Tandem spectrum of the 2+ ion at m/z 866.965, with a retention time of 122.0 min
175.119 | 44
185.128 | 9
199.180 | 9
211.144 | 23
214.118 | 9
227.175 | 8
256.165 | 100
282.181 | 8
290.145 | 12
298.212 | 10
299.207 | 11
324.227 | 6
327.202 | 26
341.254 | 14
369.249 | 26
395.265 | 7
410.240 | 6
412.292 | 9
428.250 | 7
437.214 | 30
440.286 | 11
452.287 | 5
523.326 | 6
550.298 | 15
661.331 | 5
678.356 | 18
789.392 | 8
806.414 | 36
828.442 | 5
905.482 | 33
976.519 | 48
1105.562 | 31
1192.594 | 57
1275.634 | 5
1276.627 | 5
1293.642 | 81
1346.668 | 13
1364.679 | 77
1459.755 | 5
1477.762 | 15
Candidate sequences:
1) AALLATSEAVQQIFDR	99%
Calculated monoisotopic mass: 1731.9155 Da; Intensity explained: 87%; Protein: Outer membrane protein, 28Kda (omp28, Q5LTI5); Residues: 58-73; Neutral mass: 1731.915 Da
Identified fragments:
y1: 175.119
y2: 290.145
y3: 437.214
y4: 550.298
y5: 678.356
y6: 806.414
y7: 905.482
y8: 976.519
y9: 1105.562
y10: 1192.594
y11: 1293.642
y12: 1364.679
y13: 1477.762
b3: 256.165
b4: 369.249
b5: 440.286
b9: 828.442
y5-NH3: 661.331
y6-NH3: 789.392
y11-H2O: 1275.634
y12-H2O: 1346.668
y13-H2O: 1459.755
b6-H2O: 523.326
a4: 341.254
a5: 412.292
int. AL: 185.128
int. LL-CO: 199.180
int. LL: 227.175
int. ALL: 298.212
y11-H2O M+1: 1276.627

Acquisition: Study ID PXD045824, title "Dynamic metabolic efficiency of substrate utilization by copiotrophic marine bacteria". Species listed for the study: Alteromonas macleodii and Ruegeria pomeroyi DSS-3. Experimental condition: strain: DSS-3; material: cells; medium: acetate. Enzymatic digestion was performed using trypsin. The data come from Orbitrap Fusion.